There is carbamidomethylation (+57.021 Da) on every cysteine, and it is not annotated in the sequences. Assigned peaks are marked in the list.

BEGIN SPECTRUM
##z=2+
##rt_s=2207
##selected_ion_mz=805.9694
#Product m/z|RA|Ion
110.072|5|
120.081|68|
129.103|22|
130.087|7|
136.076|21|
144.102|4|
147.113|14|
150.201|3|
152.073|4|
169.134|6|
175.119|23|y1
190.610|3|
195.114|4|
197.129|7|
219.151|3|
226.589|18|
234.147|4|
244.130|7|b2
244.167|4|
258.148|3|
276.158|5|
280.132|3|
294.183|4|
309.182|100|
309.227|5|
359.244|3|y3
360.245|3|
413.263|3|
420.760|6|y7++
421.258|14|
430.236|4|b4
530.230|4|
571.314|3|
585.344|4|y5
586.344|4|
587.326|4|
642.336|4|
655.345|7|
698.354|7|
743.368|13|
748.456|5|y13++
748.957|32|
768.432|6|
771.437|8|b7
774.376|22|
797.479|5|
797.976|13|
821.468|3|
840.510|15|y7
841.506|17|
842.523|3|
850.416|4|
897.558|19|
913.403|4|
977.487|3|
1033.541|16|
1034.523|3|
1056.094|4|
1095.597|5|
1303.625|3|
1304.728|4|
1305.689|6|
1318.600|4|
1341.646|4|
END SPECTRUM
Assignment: DKSVLIDVRPEALR
Reliability: 90%
Mods: none | Error: +5.6 ppm | Share of listed intensity explained: 12% | Bond coverage: 7 of 13 | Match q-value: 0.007 | Residues whose order the peaks leave open: S3-V4, L5-D7, V8-R9, P10-E11, A12-L13

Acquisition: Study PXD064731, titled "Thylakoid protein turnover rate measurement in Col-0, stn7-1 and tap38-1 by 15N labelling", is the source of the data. organism=Arabidopsis thaliana. Conditions of this sample: strain: Col-0; genotype: wild type; treatment: 15N metabolic labelling. The peptides come from proteins digested with trypsin. Which instrument and fragmentation? Orbitrap Exploris 240 and HCD.